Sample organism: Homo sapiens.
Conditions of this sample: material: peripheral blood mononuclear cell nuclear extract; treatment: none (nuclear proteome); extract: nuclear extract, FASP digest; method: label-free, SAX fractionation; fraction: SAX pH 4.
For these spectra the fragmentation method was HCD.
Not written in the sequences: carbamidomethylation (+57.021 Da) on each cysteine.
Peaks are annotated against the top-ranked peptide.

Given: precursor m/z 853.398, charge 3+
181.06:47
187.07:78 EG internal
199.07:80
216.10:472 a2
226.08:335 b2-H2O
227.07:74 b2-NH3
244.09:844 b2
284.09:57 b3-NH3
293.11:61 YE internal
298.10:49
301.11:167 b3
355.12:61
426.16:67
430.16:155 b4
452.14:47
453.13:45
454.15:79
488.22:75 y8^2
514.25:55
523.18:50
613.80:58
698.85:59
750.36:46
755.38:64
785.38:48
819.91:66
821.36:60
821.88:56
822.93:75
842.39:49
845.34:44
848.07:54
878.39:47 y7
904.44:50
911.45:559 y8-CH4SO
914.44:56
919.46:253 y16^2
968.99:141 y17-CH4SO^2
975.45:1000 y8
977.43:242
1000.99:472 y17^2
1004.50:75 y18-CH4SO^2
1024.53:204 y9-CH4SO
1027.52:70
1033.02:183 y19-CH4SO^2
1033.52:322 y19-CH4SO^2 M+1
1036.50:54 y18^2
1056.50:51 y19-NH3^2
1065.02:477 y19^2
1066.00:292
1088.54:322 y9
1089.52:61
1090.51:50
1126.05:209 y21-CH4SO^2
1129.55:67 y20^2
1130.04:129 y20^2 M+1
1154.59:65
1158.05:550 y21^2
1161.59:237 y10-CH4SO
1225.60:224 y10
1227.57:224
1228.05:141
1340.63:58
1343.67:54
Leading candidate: NEGEGAYEAELAVHLPQGAHYM[Oxidation]R (prob. 90%)
PTMs: oxidation on M22
Molecular formula: C110H164N32O37S
Bonds covered: 10 of 22
Protein: Integrin alpha-IIb (ITGA2B, P08514)
Protein positions: 670-692
Organism: Homo sapiens
Neutral mass: 2557.172 Da
Order taken from the database: N1-E2, E8-V13, Q17-R23